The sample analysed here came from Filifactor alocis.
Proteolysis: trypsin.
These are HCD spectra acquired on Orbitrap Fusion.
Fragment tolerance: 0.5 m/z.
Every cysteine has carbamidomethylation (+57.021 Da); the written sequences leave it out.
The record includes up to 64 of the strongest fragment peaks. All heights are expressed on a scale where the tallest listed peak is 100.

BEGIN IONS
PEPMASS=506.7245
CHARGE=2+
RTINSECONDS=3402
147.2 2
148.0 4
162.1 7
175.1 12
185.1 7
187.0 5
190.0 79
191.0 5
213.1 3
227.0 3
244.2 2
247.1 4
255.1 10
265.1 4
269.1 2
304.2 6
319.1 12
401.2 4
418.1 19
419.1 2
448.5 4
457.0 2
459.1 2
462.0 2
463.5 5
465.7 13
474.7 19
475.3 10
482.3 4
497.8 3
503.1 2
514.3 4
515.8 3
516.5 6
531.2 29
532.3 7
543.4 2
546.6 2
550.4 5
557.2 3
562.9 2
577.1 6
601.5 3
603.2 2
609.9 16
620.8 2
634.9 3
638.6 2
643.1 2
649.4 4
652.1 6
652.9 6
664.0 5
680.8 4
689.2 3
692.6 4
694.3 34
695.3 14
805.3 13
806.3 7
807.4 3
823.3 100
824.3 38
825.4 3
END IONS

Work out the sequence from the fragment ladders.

In neutral form, the 2+ precursor at m/z 506.7245 has a mass of 1011.434 Da.

y series, reading in from the C-terminus, initial value water plus a proton (19.018):
y1 175.1: +156.1 = R
y2 304.2: +129.1 = E
y3 418.1: +113.9 = N
y4 531.2: +113.1 = L/I
y5 694.3: +163.1 = Y
y6 823.3: +129.0 = E
Taking the last y ion from MH+ leaves 189.1 = residues left unassigned

b series (read from the N-terminus; start 1.007, a proton):
b? 190.0: +189.0 = residues left unassigned
b? 319.1: +129.1 = E
b? 482.3: +163.2 = Y

Together the steps give <gap 189.0>EYLNER, with each open stretch written as its mass. Any L could be I.

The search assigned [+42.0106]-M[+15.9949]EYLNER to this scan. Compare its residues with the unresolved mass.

The gap of 189.0 is [+42.0106]-M[+15.9949], calculated 189.046.
Peptide mass: 1011.433 Da (calculated).

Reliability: confident
Matched peaks: y6 = 823.3, b1 = 190.0, y6 isotope = 824.3, y5 = 694.3, y4 = 531.2, y3 = 418.1, y5 isotope = 695.3, y6-18 = 805.3, b2 = 319.1, y1 = 175.1, y4 isotope = 532.3, y2 = 304.2, b4-18 = 577.1, y3-17 = 401.2, b3 = 482.3, y3 isotope = 419.1